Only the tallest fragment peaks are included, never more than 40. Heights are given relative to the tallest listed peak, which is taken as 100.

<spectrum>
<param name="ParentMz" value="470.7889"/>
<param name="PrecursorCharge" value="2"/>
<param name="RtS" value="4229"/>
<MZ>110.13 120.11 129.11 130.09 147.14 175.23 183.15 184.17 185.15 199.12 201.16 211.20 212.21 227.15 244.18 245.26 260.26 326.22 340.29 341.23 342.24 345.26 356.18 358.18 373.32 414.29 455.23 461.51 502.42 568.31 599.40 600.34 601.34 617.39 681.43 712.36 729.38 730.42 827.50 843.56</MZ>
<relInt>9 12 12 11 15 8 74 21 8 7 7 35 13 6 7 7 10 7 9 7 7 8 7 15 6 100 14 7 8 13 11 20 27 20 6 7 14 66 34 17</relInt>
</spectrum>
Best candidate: LPLDEILK
Confidence in the match: very high
Modified residues: none | Precursor error: -0.9 ppm | Bond coverage: 7 of 7 | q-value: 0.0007 | Observed mass: 939.563 Da
Peak assignments:
y1-H2O+ 129.11
y1+ 147.14
a2+ 183.15
b2+ 211.20
y2+ 260.26
y3-NH3+ 356.18
y3+ 373.32
y7++ 414.29
y4+ 502.42
b5+ 568.31
y5-H2O+ 599.40
y5-NH3+ 600.34
y5+ 617.39
b6+ 681.43
y6-H2O+ 712.36
y6+ 730.42
y7+ 827.50

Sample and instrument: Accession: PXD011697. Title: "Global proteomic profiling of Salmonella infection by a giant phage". Material from Salmonella phage SPN3US was analysed. Recorded for this sample: material: cells; medium: M9CA medium with glucose. Protease for the digest: trypsin. Mass spectrometer used: Orbitrap Fusion Lumos. Fragment masses are of low resolution, good to about 0.5 m/z.